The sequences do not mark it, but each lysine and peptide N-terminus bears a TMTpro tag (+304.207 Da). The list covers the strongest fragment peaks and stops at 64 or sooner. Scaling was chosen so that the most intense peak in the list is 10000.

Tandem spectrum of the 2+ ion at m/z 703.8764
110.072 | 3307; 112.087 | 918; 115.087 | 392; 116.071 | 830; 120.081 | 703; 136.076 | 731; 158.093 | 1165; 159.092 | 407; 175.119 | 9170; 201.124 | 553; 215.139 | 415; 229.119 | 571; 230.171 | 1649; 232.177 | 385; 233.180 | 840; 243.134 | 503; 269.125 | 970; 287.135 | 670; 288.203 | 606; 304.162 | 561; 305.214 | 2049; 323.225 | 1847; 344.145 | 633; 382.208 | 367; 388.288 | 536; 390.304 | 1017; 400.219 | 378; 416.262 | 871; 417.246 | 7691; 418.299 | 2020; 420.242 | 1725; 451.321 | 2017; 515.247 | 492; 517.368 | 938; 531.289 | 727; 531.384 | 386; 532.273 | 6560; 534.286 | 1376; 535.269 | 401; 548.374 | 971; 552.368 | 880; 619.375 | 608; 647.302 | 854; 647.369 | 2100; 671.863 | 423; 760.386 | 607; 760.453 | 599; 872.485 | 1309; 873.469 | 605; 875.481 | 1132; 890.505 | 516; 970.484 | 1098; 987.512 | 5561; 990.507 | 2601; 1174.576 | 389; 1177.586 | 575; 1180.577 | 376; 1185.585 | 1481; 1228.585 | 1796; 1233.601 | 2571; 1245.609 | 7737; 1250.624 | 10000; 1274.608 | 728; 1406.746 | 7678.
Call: DNLLDDLQ(deam)R (99%)
Mods: deamidation on Q8; Monoisotopic mass: 1405.7374 Da; Mass error: +0.6 ppm; Cleavages seen: 8 of 8; Organism: Homo sapiens; Order not fixed by the main ion series: none
Explained peaks:
110.072 | 3307 n/a; 112.087 | 918 imm R-NH3; 115.087 | 392 n/a; 116.071 | 830 n/a; 120.081 | 703 n/a; 136.076 | 731 n/a; 158.093 | 1165 y1-NH3; 159.092 | 407 n/a; 175.119 | 9170 y1; 201.124 | 553 int LD-CO; 215.139 | 415 int LQ(deam)-CO; 229.119 | 571 int LD; 230.171 | 1649 n/a; 232.177 | 385 n/a; 233.180 | 840 n/a; 243.134 | 503 int LQ(deam); 269.125 | 970 n/a; 287.135 | 670 y2-NH3; 288.203 | 606 n/a; 304.162 | 561 y2; 305.214 | 2049 intact tag; 323.225 | 1847 n/a; 344.145 | 633 int LDD; 382.208 | 367 n/a; 388.288 | 536 n/a; 390.304 | 1017 n/a; 400.219 | 378 y3-NH3; 416.262 | 871 n/a; 417.246 | 7691 y3; 418.299 | 2020 n/a; 420.242 | 1725 b1; 451.321 | 2017 n/a; 515.247 | 492 y4-NH3; 517.368 | 938 n/a; 531.289 | 727 n/a; 531.384 | 386 n/a; 532.273 | 6560 y4; 534.286 | 1376 b2; 535.269 | 401 n/a; 548.374 | 971 n/a; 552.368 | 880 n/a; 619.375 | 608 a3; 647.302 | 854 y5; 647.369 | 2100 b3; 671.863 | 423 n/a; 760.386 | 607 y6; 760.453 | 599 b4; 872.485 | 1309 n/a; 873.469 | 605 y7; 875.481 | 1132 b5; 890.505 | 516 n/a; 970.484 | 1098 y8-NH3; 987.512 | 5561 y8; 990.507 | 2601 b6; 1174.576 | 389 n/a; 1177.586 | 575 n/a; 1180.577 | 376 n/a; 1185.585 | 1481 n/a; 1228.585 | 1796 n/a; 1233.601 | 2571 n/a; 1245.609 | 7737 n/a; 1250.624 | 10000 n/a; 1274.608 | 728 n/a; 1406.746 | 7678 p.

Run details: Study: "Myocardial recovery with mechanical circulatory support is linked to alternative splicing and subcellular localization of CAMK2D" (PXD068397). organism=Homo sapiens. The peptides come from proteins digested with trypsin. Measurements were performed with Q Exactive HF-X as the instrument. Fragment peaks have been charge-reduced to 1+ wherever their charge could be determined.